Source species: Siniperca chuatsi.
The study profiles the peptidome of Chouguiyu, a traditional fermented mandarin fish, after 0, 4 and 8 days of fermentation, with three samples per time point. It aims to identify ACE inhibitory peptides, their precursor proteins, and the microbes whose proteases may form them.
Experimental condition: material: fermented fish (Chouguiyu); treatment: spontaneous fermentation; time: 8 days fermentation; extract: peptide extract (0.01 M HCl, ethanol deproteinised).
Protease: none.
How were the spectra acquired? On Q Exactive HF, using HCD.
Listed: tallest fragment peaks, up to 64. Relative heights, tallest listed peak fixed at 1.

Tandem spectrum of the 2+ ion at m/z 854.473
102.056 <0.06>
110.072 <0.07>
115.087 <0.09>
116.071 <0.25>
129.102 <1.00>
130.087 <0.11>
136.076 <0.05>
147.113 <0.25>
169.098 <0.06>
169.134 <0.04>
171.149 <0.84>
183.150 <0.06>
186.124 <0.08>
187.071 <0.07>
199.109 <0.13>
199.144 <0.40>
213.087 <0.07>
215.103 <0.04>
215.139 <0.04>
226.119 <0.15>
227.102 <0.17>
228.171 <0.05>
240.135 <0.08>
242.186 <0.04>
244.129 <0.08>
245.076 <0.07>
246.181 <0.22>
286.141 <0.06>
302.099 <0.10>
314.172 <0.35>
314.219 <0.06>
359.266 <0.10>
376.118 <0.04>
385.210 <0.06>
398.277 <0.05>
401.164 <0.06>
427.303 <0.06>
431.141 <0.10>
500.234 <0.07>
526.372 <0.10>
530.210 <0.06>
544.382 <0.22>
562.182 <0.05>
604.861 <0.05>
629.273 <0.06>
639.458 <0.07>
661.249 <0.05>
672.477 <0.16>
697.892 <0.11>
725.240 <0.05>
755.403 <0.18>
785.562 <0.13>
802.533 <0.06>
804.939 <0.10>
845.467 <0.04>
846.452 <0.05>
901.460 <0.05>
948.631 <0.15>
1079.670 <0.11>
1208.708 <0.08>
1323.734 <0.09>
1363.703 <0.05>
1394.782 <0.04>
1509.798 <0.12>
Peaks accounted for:
102.056: Imm-E
129.102: y1-H2O
130.087: y1-NH3
136.076: Imm-Y
147.113: y1
171.149: a2
186.124: internal KG
187.071: internal DA
199.144: b2
215.103: internal VD
228.171: y2-H2O
242.186: internal LK
245.076: internal DE
246.181: y2
286.141: internal VDA
302.099: internal DAD
314.172: b3
314.219: internal KGK
359.266: y3
376.118: internal DEM
385.210: b4
398.277: internal GKLV
401.164: internal VDAD
427.303: internal LKGK
431.141: internal DADE
500.234: b5
544.382: y5
604.861: y10 2+
629.273: b6
672.477: y6
697.892: y12 2+
755.403: y13 2+
785.562: y7
804.939: y14 2+
845.467: precursor-H2O 2+
948.631: y8
1079.670: y9
1208.708: y10
1323.734: y11
1394.782: y12
1509.798: y13
Possible sequences:
#1 VVDADEMYLKGKLVK (secure)
Modified residues: none
Elemental formula: C77H130N18O23S
Bonds covered: 13 of 14
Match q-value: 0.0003
Stretches of unproven order: G11-K12